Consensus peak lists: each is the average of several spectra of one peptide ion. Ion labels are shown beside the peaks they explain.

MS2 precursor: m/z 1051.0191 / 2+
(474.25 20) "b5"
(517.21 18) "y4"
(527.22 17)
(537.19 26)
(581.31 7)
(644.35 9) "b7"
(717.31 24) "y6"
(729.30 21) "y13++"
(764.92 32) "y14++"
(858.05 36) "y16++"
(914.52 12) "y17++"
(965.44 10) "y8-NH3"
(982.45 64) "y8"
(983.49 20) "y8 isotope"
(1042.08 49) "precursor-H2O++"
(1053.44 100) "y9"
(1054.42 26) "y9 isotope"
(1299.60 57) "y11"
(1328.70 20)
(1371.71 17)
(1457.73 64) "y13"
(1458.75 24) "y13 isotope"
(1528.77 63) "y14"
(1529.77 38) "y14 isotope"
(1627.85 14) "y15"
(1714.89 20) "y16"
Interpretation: DGTISVASAFVAHQEAVQDR, 0.99
Formula: C89H141N27O32
Explained intensity: 89%
Stretches of unproven order: D1-T3, S8-A9, F10-V11, H13-Q14, E15-A16, V17-R20

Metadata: Sample species: Zea mays. For these spectra the fragmentation method was HCD. Low-resolution MS/MS; allow 0.5 m/z on fragment masses.